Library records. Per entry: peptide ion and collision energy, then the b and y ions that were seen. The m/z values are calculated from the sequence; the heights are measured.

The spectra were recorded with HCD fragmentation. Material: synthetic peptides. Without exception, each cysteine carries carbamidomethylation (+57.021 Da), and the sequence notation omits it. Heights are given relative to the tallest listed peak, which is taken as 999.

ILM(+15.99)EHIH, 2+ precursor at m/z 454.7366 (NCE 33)
> 156.077 789 <y1>
> 227.175 270 <b2>
> 269.161 370 <y2>
> 341.652 240 <y5++>
> 374.211 60 <b3>
> 398.195 529 <y6++>
> 406.220 330 <y3>
> 535.262 390 <y4>
> 640.312 340 <b5>
> 682.298 999 <y5>
> 795.382 460 <y6>

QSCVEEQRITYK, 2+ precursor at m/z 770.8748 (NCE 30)
> 147.113 500 <y1>
> 216.098 210 <b2>
> 310.176 779 <y2>
> 376.129 260 <b3>
> 411.224 370 <y3>
> 475.197 50 <b4>
> 509.225 30 <b8++>
> 524.308 140 <y4>
> 533.780 40 <y8++>
> 565.767 50 <b9++>
> 583.314 40 <y9++>
> 604.240 40 <b5>
> 616.290 140 <b10++>
> 663.330 649 <y10++>
> 680.409 220 <y5>
> 697.822 450 <b11++>
> 706.846 599 <y11++>
> 733.282 50 <b6>
> 808.468 519 <y6>
> 937.510 609 <y7>
> 1017.442 130 <b8>
> 1066.553 999 <y8>
> 1130.526 250 <b9>
> 1165.621 500 <y9>
> 1231.574 310 <b10>
> 1325.652 360 <y10>
> 1394.637 180 <b11>
> 1412.684 170 <y11>

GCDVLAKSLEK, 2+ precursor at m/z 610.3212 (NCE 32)
> 147.113 240 <y1>
> 218.059 390 <b2>
> 276.155 130 <y2>
> 333.086 999 <b3>
> 389.239 80 <y3>
> 394.747 50 <y7++>
> 432.155 240 <b4>
> 444.282 70 <y8++>
> 476.271 340 <y4>
> 501.795 110 <y9++>
> 545.239 50 <b5>
> 581.810 150 <y10++>
> 604.366 320 <y5>
> 616.276 50 <b6>
> 675.404 739 <y6>
> 744.371 90 <b7>
> 788.488 849 <y7>
> 831.403 60 <b8>
> 887.556 270 <y8>
> 944.487 20 <b9>
> 1002.583 500 <y9>
> 1073.530 60 <b10>

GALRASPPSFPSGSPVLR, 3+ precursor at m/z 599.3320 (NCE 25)
> 327.190 50 <b7++>
> 375.716 50 <b8++>
> 406.735 999 <y8++>
> 419.233 50 <b9++>
> 480.269 110 <y9++>
> 484.324 50 <y4>
> 492.767 100 <b10++>
> 541.293 50 <b11++>
> 556.320 70 <b6>
> 571.356 20 <y5>
> 620.838 40 <y12++>
> 628.378 90 <y6>
> 715.410 160 <y7>
> 812.462 480 <y8>
> 837.458 170 <b9>
> 959.531 10 <y9>
> 984.526 380 <b10>
> 1046.563 10 <y10>

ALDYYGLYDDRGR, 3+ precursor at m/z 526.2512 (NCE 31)
> 185.128 110 <b2>
> 194.624 20 <y3++>
> 232.140 10 <y2>
> 252.138 50 <y4++>
> 300.155 80 <b3>
> 388.242 60 <y3>
> 391.183 10 <y6++>
> 447.725 20 <y7++>
> 476.236 180 <y8++>
> 503.268 40 <y4>
> 557.767 260 <y9++>
> 639.299 430 <y10++>
> 696.813 999 <y11++>
> 753.355 60 <y12++>

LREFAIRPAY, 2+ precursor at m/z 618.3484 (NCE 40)
> 182.081 707 <y1>
> 253.118 108 <y2>
> 270.192 400 <b2>
> 310.182 77 <y5++>
> 350.171 615 <y3>
> 399.235 138 <b3>
> 443.767 799 <b7++>
> 492.293 108 <b8++>
> 506.272 200 <y4>
> 527.811 154 <b9++>
> 546.303 154 <b4>
> 561.806 184 <y9++>
> 617.341 999 <b5>
> 619.356 907 <y5>
> 690.393 507 <y6>
> 730.425 369 <b6>
> 837.462 538 <y7>
> 966.504 738 <y8>

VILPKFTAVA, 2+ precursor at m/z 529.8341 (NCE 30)
> 189.123 190 <y2>
> 213.160 999 <b2>
> 326.244 110 <b3>
> 367.216 30 <y7++>
> 400.257 20 <b7++>
> 423.758 30 <y8++>
> 435.776 30 <b8++>
> 508.277 20 <y5>
> 636.372 50 <y6>
> 698.460 20 <b6>
> 733.424 529 <y7>
> 799.508 30 <b7>
> 846.508 370 <y8>
> 870.545 370 <b8>
> 969.613 20 <b9>